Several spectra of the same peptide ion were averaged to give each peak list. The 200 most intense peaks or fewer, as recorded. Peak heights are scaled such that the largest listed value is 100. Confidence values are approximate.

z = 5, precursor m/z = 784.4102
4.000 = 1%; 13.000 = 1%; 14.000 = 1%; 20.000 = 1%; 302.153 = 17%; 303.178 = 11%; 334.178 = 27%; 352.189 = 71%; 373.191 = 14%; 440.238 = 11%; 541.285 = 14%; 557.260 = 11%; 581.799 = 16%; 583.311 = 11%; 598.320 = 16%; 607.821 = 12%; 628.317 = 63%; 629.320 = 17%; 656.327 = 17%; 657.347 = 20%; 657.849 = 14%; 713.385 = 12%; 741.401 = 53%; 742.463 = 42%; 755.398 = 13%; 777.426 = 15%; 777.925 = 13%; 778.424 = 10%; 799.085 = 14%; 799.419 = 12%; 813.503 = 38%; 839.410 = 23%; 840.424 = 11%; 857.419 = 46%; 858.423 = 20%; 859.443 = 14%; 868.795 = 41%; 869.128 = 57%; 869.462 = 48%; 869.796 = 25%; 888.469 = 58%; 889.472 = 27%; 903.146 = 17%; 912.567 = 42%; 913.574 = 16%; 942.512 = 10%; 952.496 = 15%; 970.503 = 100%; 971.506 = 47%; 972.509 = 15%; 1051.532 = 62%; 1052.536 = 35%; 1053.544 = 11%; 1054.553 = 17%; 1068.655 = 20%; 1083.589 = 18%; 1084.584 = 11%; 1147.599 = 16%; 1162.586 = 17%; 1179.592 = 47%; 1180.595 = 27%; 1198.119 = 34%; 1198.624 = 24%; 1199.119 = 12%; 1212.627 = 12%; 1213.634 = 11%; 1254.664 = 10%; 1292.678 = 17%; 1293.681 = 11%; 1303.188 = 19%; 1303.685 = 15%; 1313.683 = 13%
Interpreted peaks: 303.178: y3 +GAR | 440.238: y4 +H | 541.285: y5 +T | 628.317: y6 +S | 741.401: y7 +I | 888.469: y8 +F | 1051.532: y9 +Y | 1179.592: y10 +Q | 1292.678: y11 +L | 1054.553: y18(2+) | 1147.599: y20(2+) +AN(deam) | 1198.119: y21(2+) +T | 799.085: y21(3+) | 1254.664: y22(2+) +I | 1303.188: y23(2+) +P | 302.153: b3 +GLM | 373.191: b4 +A | 857.419: b9 | 970.503: b10 +I | 1083.589: b11 +I | 1212.627: b12 +E | 1313.683: b13 +T | 657.347: b13(2+) | 839.410: b9-18 | 952.496: b10-18 | 942.512: a10 | 583.311: internal PDGSII | 629.320: y6 iso1 | 657.849: b13(2+) iso1 | 799.419: y21(3+) iso1 | 840.424: b9-18 iso1 | 858.423: b9 iso1 | 889.472: y8 iso1 | 971.506: b10 iso1 | 972.509: b10 iso2 | 1052.536: y9 iso1 | 1053.544: y9 iso2 | 1084.584: b11 iso1 | 1180.595: y10 iso1 | 1198.624: y21(2+) iso1 | 1199.119: y21(2+) iso2 | 1213.634: b12 iso1 | 1293.681: y11 iso1 | 1303.685: y23(2+) iso1
Match: GLMAKPDGSIIETPITAN(deam)FREGLNVLQYFISTHGAR, probability 0.85 / GLMAKPDGSIIETPITANFREGLN(deam)VLQYFISTHGAR, probability 0.15
The site of the modification is ambiguous.
Mods: deamidation on N18
Chemical formula: C175H277N47O53S
Theoretical neutral mass: 3917.0146 Da
Species: Escherichia coli
Order not shown by the fragments: G1-M3, K5-S9, A17-N18, F19-V25, G34-R36

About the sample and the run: The biological material was derived from Escherichia coli. These are HCD spectra.